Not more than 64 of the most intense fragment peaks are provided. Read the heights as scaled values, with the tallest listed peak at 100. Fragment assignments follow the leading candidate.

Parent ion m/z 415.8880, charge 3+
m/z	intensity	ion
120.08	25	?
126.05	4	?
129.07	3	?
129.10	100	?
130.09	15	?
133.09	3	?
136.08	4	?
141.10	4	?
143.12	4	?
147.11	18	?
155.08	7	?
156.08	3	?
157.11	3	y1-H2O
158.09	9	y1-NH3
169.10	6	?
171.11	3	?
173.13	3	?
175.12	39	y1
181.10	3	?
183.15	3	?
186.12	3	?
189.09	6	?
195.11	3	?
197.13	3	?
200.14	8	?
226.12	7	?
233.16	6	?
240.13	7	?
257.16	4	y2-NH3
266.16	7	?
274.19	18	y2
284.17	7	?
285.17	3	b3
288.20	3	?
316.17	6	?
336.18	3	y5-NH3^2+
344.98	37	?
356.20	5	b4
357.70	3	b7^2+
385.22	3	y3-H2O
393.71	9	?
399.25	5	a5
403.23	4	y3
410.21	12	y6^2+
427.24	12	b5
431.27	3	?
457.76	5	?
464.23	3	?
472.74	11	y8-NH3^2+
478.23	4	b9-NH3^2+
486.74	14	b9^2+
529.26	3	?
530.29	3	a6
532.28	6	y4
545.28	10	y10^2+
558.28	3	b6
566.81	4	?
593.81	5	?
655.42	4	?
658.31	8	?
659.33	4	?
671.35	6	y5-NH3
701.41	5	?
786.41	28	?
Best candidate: RGAAAMREEVR
Reliability: almost certain
PTMs: none | Theoretical neutral mass: 1244.6408 Da | Matched intensity: 31% | Source protein: E3 ubiquitin-protein ligase UBR4 (UBR4, Q5T4S7) | Location: 3916-3926 | Neutral mass: 1244.642 Da | Residues whose order the peaks leave open: G2-A3

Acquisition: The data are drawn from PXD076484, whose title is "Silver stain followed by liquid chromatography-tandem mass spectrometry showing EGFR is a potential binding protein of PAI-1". The biological material was derived from Homo sapiens. Recorded for this sample: strain: Panc-1; material: pancreatic ductal adenocarcinoma cells; treatment: pull-down with bait Flag-PAI-1; extract: anti-Flag immunoprecipitate. Digestion enzyme: trypsin. Measured on Q Exactive Plus (HCD).